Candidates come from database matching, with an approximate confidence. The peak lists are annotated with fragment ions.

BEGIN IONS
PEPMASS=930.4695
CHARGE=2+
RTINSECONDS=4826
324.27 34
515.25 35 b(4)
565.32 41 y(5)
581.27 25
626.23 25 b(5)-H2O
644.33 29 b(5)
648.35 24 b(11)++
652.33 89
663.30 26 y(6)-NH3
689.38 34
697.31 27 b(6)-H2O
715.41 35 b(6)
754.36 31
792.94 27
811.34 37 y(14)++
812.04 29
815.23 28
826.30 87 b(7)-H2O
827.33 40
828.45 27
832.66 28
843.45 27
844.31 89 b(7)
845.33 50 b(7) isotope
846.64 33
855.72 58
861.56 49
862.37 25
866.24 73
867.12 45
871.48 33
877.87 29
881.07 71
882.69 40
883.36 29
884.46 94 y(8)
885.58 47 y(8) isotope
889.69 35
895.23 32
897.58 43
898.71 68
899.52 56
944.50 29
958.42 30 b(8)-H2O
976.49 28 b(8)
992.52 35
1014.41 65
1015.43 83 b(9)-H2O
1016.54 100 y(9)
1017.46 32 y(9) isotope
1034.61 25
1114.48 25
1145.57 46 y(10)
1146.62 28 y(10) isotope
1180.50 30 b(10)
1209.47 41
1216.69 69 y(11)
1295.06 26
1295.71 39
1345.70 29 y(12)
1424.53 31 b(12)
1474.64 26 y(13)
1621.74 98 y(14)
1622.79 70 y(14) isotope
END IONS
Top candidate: HTFEEAEK(+4.03)GFDETLAK(+4.03)
Est. probability: 99%
PTMs: a SILAC label on K8 and a SILAC label on K16
Molecular formula: C82H114[2H]8N20O29
Error: +3.0 ppm
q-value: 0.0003
From protein: Serine/threonine-protein kinase mTOR (MTOR, P42345)
Order not fixed by the main ion series: H1-T2, G9-F10, T13-K16

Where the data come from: Organism: Homo sapiens. Sample details: strain: RPE-1; material: cell lysate; extract: GFP nanotrap immunoprecipitation; silac channels: GFP (light), GFP-SNX3 (medium), GFP-SNX12 (heavy). Proteolytic enzyme: trypsin. The spectra come from LTQ Orbitrap Velos, and fragmentation was by CID. Low-resolution MS/MS; allow 0.5 m/z on fragment masses.